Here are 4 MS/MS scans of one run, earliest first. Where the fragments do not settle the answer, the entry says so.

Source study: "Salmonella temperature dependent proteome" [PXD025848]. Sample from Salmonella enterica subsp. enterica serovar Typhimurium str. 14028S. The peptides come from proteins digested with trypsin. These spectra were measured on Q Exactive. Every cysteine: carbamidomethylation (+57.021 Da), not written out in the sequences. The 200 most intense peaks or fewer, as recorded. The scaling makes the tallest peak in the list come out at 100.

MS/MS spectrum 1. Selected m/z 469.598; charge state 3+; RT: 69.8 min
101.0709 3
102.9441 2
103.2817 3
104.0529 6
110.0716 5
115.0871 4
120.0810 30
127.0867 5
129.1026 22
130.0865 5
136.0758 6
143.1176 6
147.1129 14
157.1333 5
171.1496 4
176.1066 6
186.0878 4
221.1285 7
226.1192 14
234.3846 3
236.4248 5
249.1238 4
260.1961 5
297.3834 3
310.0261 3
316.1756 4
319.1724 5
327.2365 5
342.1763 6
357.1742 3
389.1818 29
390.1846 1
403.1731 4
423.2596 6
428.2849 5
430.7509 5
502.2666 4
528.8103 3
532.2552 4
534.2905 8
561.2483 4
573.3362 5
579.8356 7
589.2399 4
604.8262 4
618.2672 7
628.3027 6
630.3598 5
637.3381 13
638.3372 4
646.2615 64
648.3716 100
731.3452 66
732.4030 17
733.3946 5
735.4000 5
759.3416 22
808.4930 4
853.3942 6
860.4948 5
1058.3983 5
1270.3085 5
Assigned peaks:
860.49 → y(8)
430.75 → y(8)²⁺
579.84 → y(11)²⁺
630.36 → y(12)²⁺
249.12 → b(2)
732.40 → b(7)
221.13 → a(2)
101.07 → Imm-Q
120.08 → Imm-F
Interpretation: FTANIKGLTQASR (prob. 75%); else MDRGKGLPQYIK isolated at M+1 (prob. 10%)
Another sequence also explains some of the peaks.

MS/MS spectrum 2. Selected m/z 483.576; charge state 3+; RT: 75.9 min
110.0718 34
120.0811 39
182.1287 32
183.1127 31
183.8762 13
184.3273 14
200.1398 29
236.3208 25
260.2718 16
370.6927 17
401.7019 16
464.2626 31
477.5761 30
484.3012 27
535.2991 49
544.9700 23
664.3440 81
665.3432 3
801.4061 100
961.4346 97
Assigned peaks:
464.26 → y(4)
535.30 → y(5)
664.34 → y(6)
801.41 → y(7)
961.43 → y(8)
200.14 → a(2)
477.58 → p-H2O³⁺
110.07 → Imm-H
120.08 → Imm-F
665.34 → y(6)+i
Interpretation: QVLFCHEAAFAR (prob. 90%)

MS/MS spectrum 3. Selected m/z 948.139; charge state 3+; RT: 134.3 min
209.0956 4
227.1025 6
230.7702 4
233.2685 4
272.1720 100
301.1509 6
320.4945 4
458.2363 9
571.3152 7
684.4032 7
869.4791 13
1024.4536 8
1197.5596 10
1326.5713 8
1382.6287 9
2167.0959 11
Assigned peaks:
272.17 → y(2)
458.24 → y(4)
571.32 → y(5)
684.40 → y(6)
869.48 → y(8)
1197.56 → b(12)
227.10 → internal PE
Interpretation: EAGAPEGAWTNLFISSDQVANIIADPR (prob. 60%)

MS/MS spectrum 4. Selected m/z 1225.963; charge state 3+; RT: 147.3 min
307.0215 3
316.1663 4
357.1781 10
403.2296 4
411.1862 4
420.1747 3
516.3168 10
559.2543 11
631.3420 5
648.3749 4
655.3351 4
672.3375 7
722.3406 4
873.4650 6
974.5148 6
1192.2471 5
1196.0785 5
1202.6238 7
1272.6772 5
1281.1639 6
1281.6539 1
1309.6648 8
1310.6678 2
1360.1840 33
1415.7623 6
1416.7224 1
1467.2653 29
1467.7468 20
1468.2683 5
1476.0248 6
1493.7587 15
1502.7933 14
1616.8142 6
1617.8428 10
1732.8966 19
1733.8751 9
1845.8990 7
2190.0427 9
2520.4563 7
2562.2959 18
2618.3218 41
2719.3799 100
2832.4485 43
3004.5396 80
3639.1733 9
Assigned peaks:
403.23 → y(4)
516.32 → y(5)
631.34 → y(6)
873.47 → y(8)
974.51 → y(9)
1415.76 → y(13)
1732.90 → y(16)
1281.16 → y(24)²⁺
2618.32 → y(25)
1309.66 → y(25)²⁺
2719.38 → y(26)
1360.18 → y(26)²⁺
2832.45 → y(27)
1416.72 → y(27)²⁺
1467.27 → y(28)²⁺
3004.54 → y(29)
1502.79 → y(29)²⁺
1616.81 → y(31)²⁺
316.17 → b(3)
559.25 → b(5)
672.34 → b(6)
1493.76 → y(29)-H2O²⁺
357.18 → internal LQD
Interpretation: AMLQDIATLTGGTVISEEIGMELEKATLEDLGQAK (prob. 90%)